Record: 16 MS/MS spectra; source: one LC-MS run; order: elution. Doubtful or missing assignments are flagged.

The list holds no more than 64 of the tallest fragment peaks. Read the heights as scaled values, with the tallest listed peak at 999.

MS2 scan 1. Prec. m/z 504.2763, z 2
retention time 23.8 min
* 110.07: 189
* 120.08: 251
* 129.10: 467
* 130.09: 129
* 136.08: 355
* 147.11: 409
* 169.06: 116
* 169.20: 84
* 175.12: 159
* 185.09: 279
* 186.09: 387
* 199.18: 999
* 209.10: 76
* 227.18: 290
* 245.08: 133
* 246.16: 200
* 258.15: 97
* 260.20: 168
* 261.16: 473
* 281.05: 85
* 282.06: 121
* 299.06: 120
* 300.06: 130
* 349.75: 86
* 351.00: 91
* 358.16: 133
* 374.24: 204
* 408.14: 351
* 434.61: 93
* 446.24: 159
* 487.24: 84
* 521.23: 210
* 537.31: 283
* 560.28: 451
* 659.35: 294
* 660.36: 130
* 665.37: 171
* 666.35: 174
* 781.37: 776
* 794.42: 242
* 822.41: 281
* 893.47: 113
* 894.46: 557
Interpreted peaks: y1-H2O at 129.10; y1-NH3 at 130.09; immonium Y at 136.08; y1 at 147.11; a2 at 199.18; b2 at 227.18; int DE at 245.08; y2 at 261.16; int LDE at 358.16; y3 at 374.24; int DEY at 408.14; int LDEY at 521.23; y4 at 537.31; y5 at 666.35; y6 at 781.37; y7 at 894.46
Suggested sequence: ILDEYINK [0.99]

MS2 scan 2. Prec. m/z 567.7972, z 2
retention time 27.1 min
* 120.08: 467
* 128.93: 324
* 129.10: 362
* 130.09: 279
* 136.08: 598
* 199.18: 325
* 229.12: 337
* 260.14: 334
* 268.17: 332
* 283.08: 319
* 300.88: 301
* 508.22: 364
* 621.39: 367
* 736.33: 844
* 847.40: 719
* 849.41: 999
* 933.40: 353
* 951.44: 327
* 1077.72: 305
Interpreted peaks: y1-H2O at 129.10; y1-NH3 at 130.09; b3-H2O at 268.17; y4 at 508.22; y6 at 736.33; y7 at 849.41
Suggested sequence: ATILDLSC(cam)NK [0.90]

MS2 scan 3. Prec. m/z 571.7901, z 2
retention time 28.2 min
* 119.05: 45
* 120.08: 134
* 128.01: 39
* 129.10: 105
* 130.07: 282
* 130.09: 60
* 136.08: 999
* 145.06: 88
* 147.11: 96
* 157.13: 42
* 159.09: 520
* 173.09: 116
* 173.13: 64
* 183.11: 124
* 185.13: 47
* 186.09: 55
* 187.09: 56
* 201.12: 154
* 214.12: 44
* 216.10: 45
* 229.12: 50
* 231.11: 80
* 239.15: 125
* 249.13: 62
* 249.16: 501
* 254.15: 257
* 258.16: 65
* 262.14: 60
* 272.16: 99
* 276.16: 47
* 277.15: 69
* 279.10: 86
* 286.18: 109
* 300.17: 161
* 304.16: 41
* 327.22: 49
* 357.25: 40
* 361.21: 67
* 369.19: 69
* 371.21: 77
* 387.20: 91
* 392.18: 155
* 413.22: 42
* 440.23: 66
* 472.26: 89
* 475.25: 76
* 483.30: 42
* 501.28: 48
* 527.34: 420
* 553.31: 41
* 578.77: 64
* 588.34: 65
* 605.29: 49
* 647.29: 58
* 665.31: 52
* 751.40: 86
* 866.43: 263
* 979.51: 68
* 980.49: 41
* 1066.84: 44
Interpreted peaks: y1-H2O at 129.10; y1-NH3 at 130.09; immonium Y at 136.08; y1 at 147.11; a2 at 249.16; y2 at 262.14; b2 at 277.15; y3 at 361.21; b3 at 392.18; y4 at 475.25; y5 at 588.34; y6 at 751.40; y7 at 866.43; y8 at 979.51
Suggested sequence: YLDYLNVDK [0.99]

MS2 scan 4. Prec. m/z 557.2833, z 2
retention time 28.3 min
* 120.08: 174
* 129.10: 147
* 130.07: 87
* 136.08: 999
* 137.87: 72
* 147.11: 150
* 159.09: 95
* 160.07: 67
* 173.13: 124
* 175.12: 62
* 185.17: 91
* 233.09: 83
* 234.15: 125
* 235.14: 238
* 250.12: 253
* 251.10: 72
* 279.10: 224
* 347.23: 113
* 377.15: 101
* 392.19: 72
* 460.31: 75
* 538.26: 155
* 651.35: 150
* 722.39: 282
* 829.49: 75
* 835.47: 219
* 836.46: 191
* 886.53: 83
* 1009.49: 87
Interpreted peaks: immonium Y at 136.08; y1 at 175.12; a2 at 251.10; b2 at 279.10; b3 at 392.19; y4 at 538.26; y5 at 651.35; y6 at 722.39; y7 at 835.47
Suggested sequence: YDLAIEAYR [0.99]

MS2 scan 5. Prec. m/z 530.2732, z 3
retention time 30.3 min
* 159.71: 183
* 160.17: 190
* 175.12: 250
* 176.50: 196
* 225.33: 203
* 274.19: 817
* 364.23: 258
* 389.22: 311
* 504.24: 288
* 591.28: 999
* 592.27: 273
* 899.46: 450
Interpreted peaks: y1 at 175.12; y2 at 274.19; b3 at 364.23; y3 at 389.22; y4 at 504.24; y5 at 591.28; b8 at 899.46
Suggested sequence: LLHFSVSDVSDDVR [0.99]

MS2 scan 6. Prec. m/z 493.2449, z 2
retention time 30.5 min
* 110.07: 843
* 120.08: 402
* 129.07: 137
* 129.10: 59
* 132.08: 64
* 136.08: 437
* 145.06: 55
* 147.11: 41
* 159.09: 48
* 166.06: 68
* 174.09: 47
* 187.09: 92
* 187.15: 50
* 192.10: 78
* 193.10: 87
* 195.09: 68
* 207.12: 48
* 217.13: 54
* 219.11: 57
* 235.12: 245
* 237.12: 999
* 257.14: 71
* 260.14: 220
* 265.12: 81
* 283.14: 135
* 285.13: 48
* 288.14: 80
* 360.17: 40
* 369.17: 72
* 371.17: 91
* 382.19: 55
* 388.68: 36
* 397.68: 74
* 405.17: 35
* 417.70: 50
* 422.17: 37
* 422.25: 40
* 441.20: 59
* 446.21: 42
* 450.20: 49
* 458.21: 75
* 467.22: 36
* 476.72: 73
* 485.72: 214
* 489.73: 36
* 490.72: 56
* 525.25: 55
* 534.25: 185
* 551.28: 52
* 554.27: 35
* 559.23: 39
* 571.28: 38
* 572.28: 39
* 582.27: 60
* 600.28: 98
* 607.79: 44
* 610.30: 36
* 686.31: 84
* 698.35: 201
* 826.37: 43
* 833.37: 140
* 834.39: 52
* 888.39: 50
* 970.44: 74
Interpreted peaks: immonium F at 120.08; y1-H2O at 129.10; y1 at 147.11; immonium W at 159.09; a2 at 260.14; b2 at 288.14; y3 at 422.25; y4 at 551.28; y5 at 698.35
Suggested sequence: TWFEQFK [0.95]

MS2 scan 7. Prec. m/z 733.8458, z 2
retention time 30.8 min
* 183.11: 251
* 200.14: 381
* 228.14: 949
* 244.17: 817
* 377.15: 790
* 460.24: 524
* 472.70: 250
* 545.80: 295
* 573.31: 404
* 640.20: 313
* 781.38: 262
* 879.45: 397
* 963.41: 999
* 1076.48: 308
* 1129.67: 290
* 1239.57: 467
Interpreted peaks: a2 at 200.14; b2 at 228.14; y4 at 460.24; y5 at 573.31; y8 at 963.41; y9 at 1076.48; y10 at 1239.57
Suggested sequence: INYLC(cam)DDIPMGR [0.90]

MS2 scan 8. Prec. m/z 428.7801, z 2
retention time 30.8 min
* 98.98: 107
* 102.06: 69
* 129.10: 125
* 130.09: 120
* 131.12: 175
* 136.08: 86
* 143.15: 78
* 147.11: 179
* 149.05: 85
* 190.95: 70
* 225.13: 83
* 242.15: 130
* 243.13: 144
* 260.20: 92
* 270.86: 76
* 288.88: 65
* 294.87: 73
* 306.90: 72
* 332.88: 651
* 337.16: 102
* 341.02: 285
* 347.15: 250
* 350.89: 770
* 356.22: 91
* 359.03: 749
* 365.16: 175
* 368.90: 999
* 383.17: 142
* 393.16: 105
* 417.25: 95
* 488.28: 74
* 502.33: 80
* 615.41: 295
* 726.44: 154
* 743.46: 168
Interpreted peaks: immonium E at 102.06; y1-H2O at 129.10; y1-NH3 at 130.09; y1 at 147.11; b2-NH3 at 225.13; b2 at 242.15; y2 at 260.20; y4 at 502.33; y5 at 615.41; y6-NH3 at 726.44; y6 at 743.46
Suggested sequence: LQLEIIK [0.85]

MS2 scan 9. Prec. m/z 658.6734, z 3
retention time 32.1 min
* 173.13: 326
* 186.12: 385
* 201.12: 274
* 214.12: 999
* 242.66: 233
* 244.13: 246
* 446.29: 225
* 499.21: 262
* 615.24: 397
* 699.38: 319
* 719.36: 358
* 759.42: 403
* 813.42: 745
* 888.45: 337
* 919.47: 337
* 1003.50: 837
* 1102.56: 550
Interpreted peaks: b2 at 186.12; y2-NH3 at 244.13; b7 at 699.38; y6 at 719.36; b8 at 813.42; y8 at 919.47
Suggested sequence: KGDIDGLNLESLNMNVNK [0.90]

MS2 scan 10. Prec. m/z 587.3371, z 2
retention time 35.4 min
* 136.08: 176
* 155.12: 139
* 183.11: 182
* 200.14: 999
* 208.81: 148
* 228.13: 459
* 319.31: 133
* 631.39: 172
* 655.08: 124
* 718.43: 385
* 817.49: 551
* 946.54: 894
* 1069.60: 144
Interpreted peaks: a2 at 200.14; b2 at 228.13; y5 at 631.39; y6 at 718.43; y7 at 817.49; y8 at 946.54
Suggested sequence: NIEVSVFPIR [0.90]

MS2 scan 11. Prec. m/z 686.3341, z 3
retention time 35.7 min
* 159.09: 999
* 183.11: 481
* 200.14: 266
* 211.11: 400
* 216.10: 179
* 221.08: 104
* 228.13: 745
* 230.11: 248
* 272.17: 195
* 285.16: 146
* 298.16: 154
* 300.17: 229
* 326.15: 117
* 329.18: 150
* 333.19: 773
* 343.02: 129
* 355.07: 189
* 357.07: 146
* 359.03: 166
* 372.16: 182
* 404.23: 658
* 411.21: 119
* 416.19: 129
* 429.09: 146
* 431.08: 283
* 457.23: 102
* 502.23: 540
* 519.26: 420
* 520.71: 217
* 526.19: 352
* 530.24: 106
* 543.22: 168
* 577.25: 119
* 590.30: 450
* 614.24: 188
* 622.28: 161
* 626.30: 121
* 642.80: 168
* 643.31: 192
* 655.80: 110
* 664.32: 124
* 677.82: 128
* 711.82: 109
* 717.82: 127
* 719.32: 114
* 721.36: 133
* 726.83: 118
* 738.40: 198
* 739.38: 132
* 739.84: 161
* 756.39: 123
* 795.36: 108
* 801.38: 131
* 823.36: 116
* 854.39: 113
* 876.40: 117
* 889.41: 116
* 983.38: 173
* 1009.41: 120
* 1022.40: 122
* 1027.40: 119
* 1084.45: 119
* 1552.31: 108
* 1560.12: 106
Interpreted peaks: nothing assigned
Suggested sequence: no reliable match

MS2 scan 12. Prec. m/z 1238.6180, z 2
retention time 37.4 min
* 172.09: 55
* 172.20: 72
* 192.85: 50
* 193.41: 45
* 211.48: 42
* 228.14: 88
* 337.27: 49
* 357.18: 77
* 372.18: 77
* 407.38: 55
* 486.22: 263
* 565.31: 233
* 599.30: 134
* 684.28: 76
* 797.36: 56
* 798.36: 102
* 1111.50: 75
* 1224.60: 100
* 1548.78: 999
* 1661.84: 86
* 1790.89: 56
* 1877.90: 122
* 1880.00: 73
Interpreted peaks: b2 at 228.14; b3 at 357.18; int LEE at 372.18; b4 at 486.22; y5 at 565.31; b5 at 599.30; b7-H2O at 797.36; b7-NH3 at 798.36; y10 at 1111.50; y11 at 1224.60; y14 at 1548.78; y15 at 1661.84; y16 at 1790.89; y17 at 1877.90
Suggested sequence: NLEEISEIPVQLETSNDGIGYR [0.90]

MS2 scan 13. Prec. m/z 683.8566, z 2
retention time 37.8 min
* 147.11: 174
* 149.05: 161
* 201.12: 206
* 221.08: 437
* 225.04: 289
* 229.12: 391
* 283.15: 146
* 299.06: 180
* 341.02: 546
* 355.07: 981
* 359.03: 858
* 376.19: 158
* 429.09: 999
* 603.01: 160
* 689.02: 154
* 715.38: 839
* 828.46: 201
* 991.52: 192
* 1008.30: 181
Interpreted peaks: a2 at 201.12; b2 at 229.12; b3 at 376.19; y6 at 715.38; y7 at 828.46; y8 at 991.52
Suggested sequence: DIFYLPSLNER [0.90]

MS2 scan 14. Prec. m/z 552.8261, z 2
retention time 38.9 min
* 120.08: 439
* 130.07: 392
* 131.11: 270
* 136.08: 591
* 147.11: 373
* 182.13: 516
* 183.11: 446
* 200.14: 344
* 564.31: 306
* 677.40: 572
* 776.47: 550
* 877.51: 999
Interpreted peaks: immonium F at 120.08; a2 at 200.14; y4 at 564.31; y5 at 677.40; y6 at 776.47; y7 at 877.51
Suggested sequence: QVTVLELFR [0.95]

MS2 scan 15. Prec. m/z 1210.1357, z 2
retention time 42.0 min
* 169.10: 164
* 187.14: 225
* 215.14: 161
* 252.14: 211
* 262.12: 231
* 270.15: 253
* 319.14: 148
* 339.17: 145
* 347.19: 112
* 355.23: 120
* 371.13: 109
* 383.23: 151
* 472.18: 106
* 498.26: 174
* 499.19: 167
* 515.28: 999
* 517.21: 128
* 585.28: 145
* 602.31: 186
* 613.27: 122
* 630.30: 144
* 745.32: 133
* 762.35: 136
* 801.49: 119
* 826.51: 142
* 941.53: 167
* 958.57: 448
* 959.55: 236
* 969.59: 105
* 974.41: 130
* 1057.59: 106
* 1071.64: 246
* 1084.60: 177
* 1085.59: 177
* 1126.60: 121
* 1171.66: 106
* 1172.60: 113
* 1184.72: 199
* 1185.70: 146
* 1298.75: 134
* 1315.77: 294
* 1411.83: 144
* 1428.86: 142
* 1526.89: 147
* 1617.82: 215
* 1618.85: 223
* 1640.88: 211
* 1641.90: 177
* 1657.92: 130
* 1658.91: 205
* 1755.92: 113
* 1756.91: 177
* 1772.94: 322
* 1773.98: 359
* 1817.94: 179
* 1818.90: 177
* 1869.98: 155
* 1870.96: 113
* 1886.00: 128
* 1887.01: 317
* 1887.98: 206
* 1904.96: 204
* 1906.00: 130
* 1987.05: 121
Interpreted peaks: nothing assigned
Suggested sequence: unknown

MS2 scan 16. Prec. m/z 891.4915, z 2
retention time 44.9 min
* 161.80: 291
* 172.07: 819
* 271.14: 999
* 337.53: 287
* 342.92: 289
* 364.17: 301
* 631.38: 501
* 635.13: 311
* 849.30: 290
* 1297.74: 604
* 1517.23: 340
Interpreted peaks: b2 at 172.07; b3 at 271.14; y6 at 631.38; y12 at 1297.74
Suggested sequence: GNVVDPLDIIDGISLNK [0.90]

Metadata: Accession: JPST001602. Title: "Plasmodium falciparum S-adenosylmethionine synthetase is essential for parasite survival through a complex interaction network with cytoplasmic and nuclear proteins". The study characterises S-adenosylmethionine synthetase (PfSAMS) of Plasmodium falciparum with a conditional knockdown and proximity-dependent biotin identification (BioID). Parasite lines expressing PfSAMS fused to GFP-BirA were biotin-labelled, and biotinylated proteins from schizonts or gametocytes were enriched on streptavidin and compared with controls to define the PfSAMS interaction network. Protease: trypsin. Precursors were fragmented using HCD.